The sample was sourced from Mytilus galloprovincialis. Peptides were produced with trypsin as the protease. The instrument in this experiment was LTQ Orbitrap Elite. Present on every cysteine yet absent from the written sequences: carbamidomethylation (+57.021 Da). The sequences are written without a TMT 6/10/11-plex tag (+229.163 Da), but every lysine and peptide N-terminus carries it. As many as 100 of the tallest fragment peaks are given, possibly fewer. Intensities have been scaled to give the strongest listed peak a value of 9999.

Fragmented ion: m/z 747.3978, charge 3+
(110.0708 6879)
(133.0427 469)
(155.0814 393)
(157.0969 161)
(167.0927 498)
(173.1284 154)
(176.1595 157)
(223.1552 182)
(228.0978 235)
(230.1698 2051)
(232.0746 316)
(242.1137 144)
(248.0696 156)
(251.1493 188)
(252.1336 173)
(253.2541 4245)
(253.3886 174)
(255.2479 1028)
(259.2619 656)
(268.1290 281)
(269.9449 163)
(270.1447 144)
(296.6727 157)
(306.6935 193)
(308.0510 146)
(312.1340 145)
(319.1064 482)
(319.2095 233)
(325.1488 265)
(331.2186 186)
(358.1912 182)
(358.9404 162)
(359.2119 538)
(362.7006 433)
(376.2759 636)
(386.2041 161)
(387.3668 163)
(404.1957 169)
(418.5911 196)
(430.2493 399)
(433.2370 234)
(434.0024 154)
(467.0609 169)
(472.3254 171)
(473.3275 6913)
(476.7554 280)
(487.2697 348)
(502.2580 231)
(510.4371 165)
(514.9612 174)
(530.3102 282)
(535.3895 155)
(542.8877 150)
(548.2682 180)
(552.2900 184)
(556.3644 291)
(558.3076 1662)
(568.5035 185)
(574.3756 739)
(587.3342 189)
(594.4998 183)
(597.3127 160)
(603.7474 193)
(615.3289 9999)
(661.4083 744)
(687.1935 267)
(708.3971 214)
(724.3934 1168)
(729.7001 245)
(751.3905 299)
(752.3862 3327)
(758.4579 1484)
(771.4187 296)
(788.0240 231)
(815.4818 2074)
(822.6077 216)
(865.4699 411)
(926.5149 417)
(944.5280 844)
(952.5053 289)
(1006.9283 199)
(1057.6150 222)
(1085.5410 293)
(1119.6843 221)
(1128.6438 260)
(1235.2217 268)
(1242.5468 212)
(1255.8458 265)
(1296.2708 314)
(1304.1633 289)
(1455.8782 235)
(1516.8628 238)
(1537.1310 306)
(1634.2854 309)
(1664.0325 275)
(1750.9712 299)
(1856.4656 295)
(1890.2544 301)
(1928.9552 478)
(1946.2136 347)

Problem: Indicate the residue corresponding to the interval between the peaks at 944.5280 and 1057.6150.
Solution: Observed difference: 113.0870. Matching residue: leucine or isoleucine (L/I). Residue mass: 113.0841.

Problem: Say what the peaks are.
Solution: immonium H at 110.0708 | immonium C(cam) at 133.0427 | GP internal at 155.0814 | HL-CO internal at 223.1552 | cleaved tag at 230.1698 | CA internal at 232.0746 | GPS internal at 242.1137 | SC internal at 248.0696 | HL internal at 251.1493 | SCA internal at 319.1064 | a1 at 331.2186 | b1 at 359.2119 | y1 at 376.2759 | b2 at 430.2493 | b7 2+ at 433.2370 | y2 at 473.3275 | b8 2+ at 476.7554 | b3 at 487.2697 | a4 at 530.3102 | y3-H2O at 556.3644 | b4 at 558.3076 | y3 at 574.3756 | a5 at 587.3342 | b5-H2O at 597.3127 | b5 at 615.3289 | y4 at 661.4083 | a6 at 724.3934 | b6 at 752.3862 | y5 at 758.4579 | y6 at 815.4818 | b7 at 865.4699 | y7-H2O at 926.5149 | y7 at 944.5280 | b8 at 952.5053 | y8 at 1057.6150 | y9 at 1128.6438

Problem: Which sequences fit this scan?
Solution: EAGAGHLSCAIEGPSTPK (prob. 99%)

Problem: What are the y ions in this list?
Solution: y1, y2, y3, y4, y5, y6, y7, y8 and y9.

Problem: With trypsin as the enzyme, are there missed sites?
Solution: None.

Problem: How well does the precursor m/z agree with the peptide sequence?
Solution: Since the calculated m/z is 747.3964, the error works out to +1.9 ppm.